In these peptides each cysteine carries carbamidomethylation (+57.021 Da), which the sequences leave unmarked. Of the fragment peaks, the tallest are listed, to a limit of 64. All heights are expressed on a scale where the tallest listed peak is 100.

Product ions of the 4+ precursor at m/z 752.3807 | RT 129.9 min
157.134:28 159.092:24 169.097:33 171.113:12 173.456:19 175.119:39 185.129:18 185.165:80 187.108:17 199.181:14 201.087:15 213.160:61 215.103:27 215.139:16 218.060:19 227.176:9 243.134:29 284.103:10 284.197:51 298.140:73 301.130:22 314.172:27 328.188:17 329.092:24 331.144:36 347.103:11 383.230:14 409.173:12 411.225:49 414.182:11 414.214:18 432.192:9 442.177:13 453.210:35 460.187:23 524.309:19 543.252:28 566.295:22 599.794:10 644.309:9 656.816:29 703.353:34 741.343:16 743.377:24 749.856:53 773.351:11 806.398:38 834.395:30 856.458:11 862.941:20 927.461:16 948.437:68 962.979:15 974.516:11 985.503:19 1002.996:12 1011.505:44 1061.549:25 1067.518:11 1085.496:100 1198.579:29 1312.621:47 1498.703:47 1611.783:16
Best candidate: LVALECGLEPAEIIWNIHNMHIYDR
Certainty: near certain
PTMs: only the fixed ones; Error: +1.5 ppm; Intensity explained: 88%; Backbone bonds with an ion: 19 of 24; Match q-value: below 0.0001; From protein: Thymidylate synthase (thyA, Q8RGP6); Protein's organism: Fusobacterium nucleatum; Residues the ladder does not order: L1-V2, L4-G7, Y23-D24
Fragment ions:
- y8, 1085.496
- a2, 185.165
- EPA internal, 298.140
- y7, 948.437
- b2, 213.160
- y11(2+), 749.856
- b3, 284.197
- LEPA internal, 411.225
- y10, 1312.621
- y11, 1498.703
- y16(2+), 1011.505
- y1, 175.119
- y12(2+), 806.398
- CGL internal, 331.144
- y3, 453.210
- y5, 703.353
- PA internal, 169.097
- y6, 834.395
- y10(2+), 656.816
- y9, 1198.579
- LE internal, 243.134
- AL-28 internal, 157.134
- y8(2+), 543.252
- ALE internal, 314.172
- immonium W, 159.092
- b7, 743.377
- ECG-18 internal, 329.092
- LECG internal, 460.187
- WN internal, 301.130
- y4, 566.295
- y13(2+), 862.941
- CG internal, 218.060
- PAEII internal, 524.309
- b9, 985.503
- IWN internal, 414.214
- AL internal, 185.129
- y11-17(2+), 741.343
- LE-28 internal, 215.139
- y12, 1611.783
- y14(2+), 927.461
- y15(2+), 962.979
- AE internal, 201.087
- II-28 internal, 199.181
- VA internal, 171.113
- y16-17(2+), 1002.996
- y17-17(2+), 1067.518
- b8, 856.458
- ECG internal, 347.103
- y9(2+), 599.794
- II internal, 227.176

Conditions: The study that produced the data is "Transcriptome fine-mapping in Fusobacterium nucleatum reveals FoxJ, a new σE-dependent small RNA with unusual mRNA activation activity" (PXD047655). Sample species: Fusobacterium nucleatum subsp. nucleatum ATCC 23726. Proteolysis: trypsin. MS/MS on Orbitrap Fusion, fragmentation by HCD.